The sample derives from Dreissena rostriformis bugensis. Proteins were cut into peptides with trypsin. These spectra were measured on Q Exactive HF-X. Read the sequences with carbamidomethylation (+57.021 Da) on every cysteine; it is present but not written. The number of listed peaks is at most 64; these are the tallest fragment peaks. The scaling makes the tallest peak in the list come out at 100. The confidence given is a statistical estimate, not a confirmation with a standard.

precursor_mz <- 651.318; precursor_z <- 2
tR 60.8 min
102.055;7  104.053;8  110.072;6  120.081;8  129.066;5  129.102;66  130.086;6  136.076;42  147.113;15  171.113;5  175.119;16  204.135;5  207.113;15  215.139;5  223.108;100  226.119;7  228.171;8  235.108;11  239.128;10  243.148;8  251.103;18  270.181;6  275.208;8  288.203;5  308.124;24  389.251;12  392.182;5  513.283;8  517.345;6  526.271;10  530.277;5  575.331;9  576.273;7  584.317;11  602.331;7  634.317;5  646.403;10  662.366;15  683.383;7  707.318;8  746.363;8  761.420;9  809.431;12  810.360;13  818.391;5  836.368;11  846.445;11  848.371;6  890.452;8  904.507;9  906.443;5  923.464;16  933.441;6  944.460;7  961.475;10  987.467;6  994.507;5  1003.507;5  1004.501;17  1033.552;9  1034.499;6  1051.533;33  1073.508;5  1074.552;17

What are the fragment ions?
223.108 -> a2; 129.102 -> y1-H2O; 136.076 -> imm Y; 1051.533 -> y9; 308.124 -> b3; 251.103 -> b2; 207.113 -> FS-CO internal; 147.113 -> y1; 662.366 -> y5; 809.431 -> y6; 389.251 -> y3; 235.108 -> FS internal; 526.271 -> y9 2+; 575.331 -> y4; 275.208 -> y2; 120.081 -> imm F; 130.086 -> y1-NH3; 1034.499 -> y9-NH3; 994.507 -> y8; 129.066 -> GA internal; 906.443 -> y7-NH3

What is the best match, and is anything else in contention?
{"SYGANFSWNKK": "very strong, 99%"}

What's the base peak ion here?
The identity of the m/z 223.108 peak is a2: the first 2 residues (SY), charge 1+, minus CO.

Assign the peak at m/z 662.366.
You are looking at y5 at m/z 662.366, which corresponds to the last 5 residues (SWNKK), charge 1+.

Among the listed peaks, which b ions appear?
b2 and b3.